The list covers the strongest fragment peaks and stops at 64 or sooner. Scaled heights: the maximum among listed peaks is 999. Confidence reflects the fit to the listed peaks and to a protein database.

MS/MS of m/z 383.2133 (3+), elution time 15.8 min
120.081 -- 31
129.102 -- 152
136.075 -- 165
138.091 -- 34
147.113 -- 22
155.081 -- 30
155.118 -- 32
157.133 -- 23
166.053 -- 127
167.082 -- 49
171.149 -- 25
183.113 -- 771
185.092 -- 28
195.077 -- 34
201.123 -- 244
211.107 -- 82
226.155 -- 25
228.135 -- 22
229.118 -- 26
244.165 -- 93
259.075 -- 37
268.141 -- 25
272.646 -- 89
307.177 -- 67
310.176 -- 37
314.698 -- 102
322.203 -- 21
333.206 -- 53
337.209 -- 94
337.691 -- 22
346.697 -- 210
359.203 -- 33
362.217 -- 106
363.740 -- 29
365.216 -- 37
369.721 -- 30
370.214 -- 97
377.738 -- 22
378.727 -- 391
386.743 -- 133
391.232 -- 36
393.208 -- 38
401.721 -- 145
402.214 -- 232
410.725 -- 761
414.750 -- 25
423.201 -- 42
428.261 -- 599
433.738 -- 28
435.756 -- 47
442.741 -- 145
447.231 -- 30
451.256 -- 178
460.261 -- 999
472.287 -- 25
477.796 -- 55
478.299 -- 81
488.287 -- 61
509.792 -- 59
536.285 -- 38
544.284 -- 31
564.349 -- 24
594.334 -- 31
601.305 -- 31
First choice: EVVQRLTRM[Oxidation]
Estimated confidence: 99%
Not ruled out: none close
Modifications: oxidation on M9
Elemental formula: C47H86N16O15S
Theoretical neutral mass: 1146.6179 Da
Error: +0.1 ppm
Backbone bonds with an ion: 7 of 8
Protein's organism: Homo sapiens
Marked peaks: y1 = 166.053, y3 = 423.201, y4 = 536.285, y5(2+) = 346.697, y6(2+) = 410.725, y7(2+) = 460.261, y7(3+) = 307.177, y8(2+) = 509.792, b2 = 229.118, y3-CH4SO = 359.203, y4-CH4SO = 472.287, y5-CH4SO(2+) = 314.698, y5-H2O(2+) = 337.691, y6-CH4SO(2+) = 378.727, y6-H2O(2+) = 401.721, y6-NH3(2+) = 402.214, y7-CH4SO(2+) = 428.261, y7-H2O(2+) = 451.256, y8-CH4SO(2+) = 477.796, b2-H2O = 211.107, b3-H2O = 310.176, b5-H2O = 594.334, a2 = 201.123, internal VQ = 228.135

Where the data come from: Sampled organism(s): Homo sapiens. Sample details: strain: LP-1; material: cell line MHC class I immunopeptides; extract: 50% acetonitrile C18 elution. The experiment did not involve protease digestion of the sample. How were the spectra acquired? On Q Exactive, using HCD.